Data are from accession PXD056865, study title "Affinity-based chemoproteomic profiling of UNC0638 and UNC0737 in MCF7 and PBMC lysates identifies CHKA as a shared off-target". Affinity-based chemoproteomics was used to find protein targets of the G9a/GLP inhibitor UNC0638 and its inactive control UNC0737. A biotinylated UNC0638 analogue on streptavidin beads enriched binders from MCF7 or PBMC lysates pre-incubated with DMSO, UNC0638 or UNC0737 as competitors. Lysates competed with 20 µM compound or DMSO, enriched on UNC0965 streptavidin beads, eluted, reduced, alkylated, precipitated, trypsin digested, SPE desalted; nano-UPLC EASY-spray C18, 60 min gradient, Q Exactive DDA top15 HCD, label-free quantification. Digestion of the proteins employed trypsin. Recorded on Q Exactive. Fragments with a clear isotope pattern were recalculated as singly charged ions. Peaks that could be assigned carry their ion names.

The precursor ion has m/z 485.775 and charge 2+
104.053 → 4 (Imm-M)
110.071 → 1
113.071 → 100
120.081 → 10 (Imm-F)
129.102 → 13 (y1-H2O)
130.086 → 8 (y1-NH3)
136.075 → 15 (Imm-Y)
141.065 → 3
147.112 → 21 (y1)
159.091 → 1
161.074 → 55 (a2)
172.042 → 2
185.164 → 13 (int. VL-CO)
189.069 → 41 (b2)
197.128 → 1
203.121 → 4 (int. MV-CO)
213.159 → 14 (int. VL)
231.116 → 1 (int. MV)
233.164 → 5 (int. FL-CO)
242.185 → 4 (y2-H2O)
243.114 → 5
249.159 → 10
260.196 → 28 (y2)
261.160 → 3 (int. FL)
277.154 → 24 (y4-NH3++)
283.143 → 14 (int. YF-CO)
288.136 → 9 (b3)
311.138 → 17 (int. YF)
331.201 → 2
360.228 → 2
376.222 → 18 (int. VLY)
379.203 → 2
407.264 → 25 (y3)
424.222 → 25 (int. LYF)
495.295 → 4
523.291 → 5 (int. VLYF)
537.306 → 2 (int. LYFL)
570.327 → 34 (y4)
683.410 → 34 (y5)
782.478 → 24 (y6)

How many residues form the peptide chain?
Residue count: 8.

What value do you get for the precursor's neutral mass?
The value is 969.535 Da, the product of (m/z − 1.00728) and 2.

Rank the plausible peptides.
GMVLYFLK - 99%

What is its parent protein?
PH and SEC7 domain-containing protein 4 (PSD4, Q8NDX1), residues 812 to 819.

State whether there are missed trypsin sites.
Missed sites: 0.

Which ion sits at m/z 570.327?
Peak m/z 570.327 -> y4: the last 4 residues (YFLK), charge 1+.

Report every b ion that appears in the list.
b2 and b3.